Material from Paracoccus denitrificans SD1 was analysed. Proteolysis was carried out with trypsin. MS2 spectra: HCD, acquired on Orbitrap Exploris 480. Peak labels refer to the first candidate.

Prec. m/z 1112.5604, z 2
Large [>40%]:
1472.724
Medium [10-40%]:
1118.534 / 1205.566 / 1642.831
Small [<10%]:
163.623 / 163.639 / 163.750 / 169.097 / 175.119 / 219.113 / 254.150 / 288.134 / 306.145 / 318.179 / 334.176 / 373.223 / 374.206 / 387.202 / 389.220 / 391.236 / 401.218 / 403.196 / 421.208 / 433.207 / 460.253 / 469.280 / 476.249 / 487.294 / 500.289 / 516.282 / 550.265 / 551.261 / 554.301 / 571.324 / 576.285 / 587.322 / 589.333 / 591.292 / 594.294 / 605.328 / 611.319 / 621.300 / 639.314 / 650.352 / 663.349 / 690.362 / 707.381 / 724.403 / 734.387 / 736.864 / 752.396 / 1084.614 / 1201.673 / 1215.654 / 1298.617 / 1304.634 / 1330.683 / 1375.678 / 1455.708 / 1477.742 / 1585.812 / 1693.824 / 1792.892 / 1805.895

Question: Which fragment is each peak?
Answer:
  169.097 int(PA)
  175.119 y1
  219.113 b2
  288.134 b3-H2O
  306.145 b3
  334.176 int(LYG)
  401.218 b4-H2O
  421.208 int(SLYG)
  460.253 y4
  551.261 y10-NH3++
  591.292 y5
  611.319 a6
  621.300 b6-H2O
  639.314 b6
  690.362 y6
  724.403 a7
  734.387 b7-H2O
  736.864 y14++
  752.396 b7
  1118.534 y10
  1205.566 y11
  1304.634 y12
  1375.678 y13
  1455.708 y14-NH3
  1472.724 y14
  1585.812 y15
  1642.831 y16
  1805.895 y17

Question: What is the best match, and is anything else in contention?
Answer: {"FASLYGLPAVSPMAEVMGLDR": "99%"}

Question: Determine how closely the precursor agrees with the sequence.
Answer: The calculated m/z equals 1112.5607; accordingly, the error equals -0.2 ppm.